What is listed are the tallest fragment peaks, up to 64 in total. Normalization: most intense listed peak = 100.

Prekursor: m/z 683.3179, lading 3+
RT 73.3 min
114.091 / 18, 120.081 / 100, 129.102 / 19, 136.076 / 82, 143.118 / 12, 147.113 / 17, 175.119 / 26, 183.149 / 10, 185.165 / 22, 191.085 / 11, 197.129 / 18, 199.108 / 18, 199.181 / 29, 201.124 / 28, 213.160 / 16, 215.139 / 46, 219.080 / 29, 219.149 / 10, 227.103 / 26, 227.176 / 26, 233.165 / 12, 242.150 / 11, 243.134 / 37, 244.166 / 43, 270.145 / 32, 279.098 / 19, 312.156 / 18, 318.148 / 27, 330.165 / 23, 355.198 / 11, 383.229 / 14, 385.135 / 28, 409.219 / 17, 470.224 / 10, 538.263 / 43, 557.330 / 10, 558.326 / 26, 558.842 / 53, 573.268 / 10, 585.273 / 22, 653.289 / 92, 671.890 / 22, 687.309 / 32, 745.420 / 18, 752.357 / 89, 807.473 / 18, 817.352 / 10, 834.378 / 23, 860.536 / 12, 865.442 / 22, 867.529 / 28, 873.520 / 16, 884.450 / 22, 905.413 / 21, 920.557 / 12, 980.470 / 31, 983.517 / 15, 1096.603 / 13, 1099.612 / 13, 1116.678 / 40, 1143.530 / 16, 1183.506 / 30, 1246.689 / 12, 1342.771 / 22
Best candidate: VPDNFNFAYDIVDEYAR
Match confidence: 0.99
Also possible: nothing close
Formula: C94H130N22O30 | Calculated monoisotopic mass: 2046.9323 Da | Precursor mass error: -0.2 ppm | Bonds covered: 13 of 16 | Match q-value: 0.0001 | Taxon: Dehalobacter restrictus
Peak annotations: 120.081 -> imm F; 136.076 -> imm Y; 175.119 -> y1+; 185.165 -> int IV-CO; 197.129 -> b2+; 213.160 -> int IV; 279.098 -> int YD; 312.156 -> b3+; 409.219 -> y3+; 538.263 -> y4+; 573.268 -> b5+; 653.289 -> y5+; 687.309 -> b6+; 752.357 -> y6+; 817.352 -> b7-NH3+; 834.378 -> b7+; 865.442 -> y7+; 905.413 -> b8+; 980.470 -> y8+; 1143.530 -> y9+; 1183.506 -> b10+

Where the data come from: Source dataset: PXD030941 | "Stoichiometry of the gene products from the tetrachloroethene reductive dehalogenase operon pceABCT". Sample: Dehalobacter restrictus. The proteins underwent trypsin digestion. Mass spectrometer Orbitrap Exploris 480, fragmentation HCD.